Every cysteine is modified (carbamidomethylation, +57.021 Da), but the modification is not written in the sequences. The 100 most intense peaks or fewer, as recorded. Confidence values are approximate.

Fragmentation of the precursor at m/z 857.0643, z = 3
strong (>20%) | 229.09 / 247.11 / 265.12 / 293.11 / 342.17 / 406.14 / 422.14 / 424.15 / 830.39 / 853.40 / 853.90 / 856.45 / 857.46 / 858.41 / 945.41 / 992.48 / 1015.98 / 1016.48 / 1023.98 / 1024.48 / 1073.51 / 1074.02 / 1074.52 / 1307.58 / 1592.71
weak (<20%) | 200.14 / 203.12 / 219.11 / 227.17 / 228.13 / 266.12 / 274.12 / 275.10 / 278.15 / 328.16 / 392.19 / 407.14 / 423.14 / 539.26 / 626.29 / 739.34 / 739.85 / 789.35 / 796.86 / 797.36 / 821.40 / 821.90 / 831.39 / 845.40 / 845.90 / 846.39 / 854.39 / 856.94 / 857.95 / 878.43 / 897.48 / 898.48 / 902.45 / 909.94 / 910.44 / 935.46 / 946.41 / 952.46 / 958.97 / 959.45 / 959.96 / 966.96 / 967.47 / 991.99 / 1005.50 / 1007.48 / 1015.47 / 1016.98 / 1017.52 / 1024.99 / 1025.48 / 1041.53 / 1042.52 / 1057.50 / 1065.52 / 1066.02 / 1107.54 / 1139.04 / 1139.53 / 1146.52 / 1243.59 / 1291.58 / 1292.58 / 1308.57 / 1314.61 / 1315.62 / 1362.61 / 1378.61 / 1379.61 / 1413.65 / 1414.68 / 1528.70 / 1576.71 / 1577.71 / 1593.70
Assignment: EYMVNNLIDVASM[Oxidation]KDGFSFNMK
Chance of being right: 0.99
Elemental formula: C112H173N27O36S3; Mass error: +0.5 ppm; Explained intensity: 60%; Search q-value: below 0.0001; From protein: Uncharacterized protein (A0A7M7TCF4); Organism: Nasonia vitripennis; Residues whose order the peaks leave open: E1-Y2, S12-M13, G16-F17, M21-K22
Interpreted peaks: 278.15 = y2 | 392.19 = y3 | 539.26 = y4 | 626.29 = y5 | 830.39 = y7 | 945.41 = y8 | 1073.51 = y9 | 1307.58 = y11 | 1378.61 = y12 | 739.34 = y13++ | 1592.71 = y14 | 796.86 = y14++ | 853.40 = y15++ | 909.94 = y16++ | 966.96 = y17++ | 1023.98 = y18++ | 1139.04 = y20++ | 293.11 = b2 | 424.15 = b3 | 1146.52 = b20++ | 1314.61 = y12-CH4SO | 1528.70 = y14-CH4SO | 821.40 = y15-CH4SO++ | 991.99 = y18-CH4SO++ | 1015.47 = y18-NH3++ | 275.10 = b2-H2O | 406.14 = b3-H2O | 846.39 = b7-H2O | 959.45 = b8-H2O | 265.12 = a2 | 200.14 = internal NL-CO | 227.17 = internal LI | 228.13 = internal NL | 229.09 = internal NN | 342.17 = internal NNL | 266.12 = a2 isotope | 407.14 = b3-H2O isotope | 739.85 = y13++ isotope | 797.36 = y14++ isotope | 821.90 = y15-CH4SO++ isotope | 831.39 = y7 isotope | 853.90 = y15++ isotope | 854.39 = y15++ 2nd isotope | 910.44 = y16++ isotope | 946.41 = y8 isotope | 967.47 = y17++ isotope | 1015.98 = y18-NH3++ isotope | 1016.48 = y18-NH3++ 2nd isotope | 1016.98 = y18-NH3++ 3rd isotope | 1024.48 = y18++ isotope | 1024.99 = y18++ 2nd isotope | 1025.48 = y18++ 3rd isotope | 1074.52 = y9 isotope | 1308.57 = y11 isotope | 1315.62 = y12-CH4SO isotope | 1379.61 = y12 isotope

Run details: Source species: Nasonia vitripennis. The digestion used trypsin. Instrument | Q Exactive HF.